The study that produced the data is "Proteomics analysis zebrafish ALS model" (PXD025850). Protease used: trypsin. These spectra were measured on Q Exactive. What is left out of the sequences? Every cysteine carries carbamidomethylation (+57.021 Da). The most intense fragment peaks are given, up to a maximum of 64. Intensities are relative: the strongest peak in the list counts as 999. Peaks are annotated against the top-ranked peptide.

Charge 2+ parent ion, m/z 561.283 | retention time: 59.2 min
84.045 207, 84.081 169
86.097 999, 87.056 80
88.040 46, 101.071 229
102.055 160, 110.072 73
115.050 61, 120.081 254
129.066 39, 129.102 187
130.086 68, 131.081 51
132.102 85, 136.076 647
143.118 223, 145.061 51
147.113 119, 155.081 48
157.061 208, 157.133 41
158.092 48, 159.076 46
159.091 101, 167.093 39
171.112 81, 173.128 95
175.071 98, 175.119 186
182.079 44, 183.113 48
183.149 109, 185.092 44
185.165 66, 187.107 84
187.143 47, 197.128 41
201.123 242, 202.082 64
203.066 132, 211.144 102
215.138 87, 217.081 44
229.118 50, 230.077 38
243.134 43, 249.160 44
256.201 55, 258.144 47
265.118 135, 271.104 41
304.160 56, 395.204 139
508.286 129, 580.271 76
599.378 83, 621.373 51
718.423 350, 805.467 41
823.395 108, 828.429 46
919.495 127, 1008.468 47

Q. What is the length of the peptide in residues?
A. A total of 10 residues.

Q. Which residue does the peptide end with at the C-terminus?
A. Arginine, i.e. R.

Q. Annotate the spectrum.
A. y1 +R = 175.119, y2 +E = 304.160, y4 +FE = 580.271, y7 +GSV = 823.395, y9 +GQ = 1008.468, b2 +LG = 171.112, y1-NH3 = 158.092, a2 = 143.118, imm. E-H2O = 84.045, imm. L/I = 86.097, imm. Q = 101.071, imm. E = 102.055, imm. F = 120.081

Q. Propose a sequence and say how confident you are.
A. LGQGSVFEER
Posterior probability: 99%
Not ruled out: none in contention

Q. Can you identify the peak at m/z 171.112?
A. m/z 171.112, ion b2, the first 2 residues (LG), charge 1+.

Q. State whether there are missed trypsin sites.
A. None present.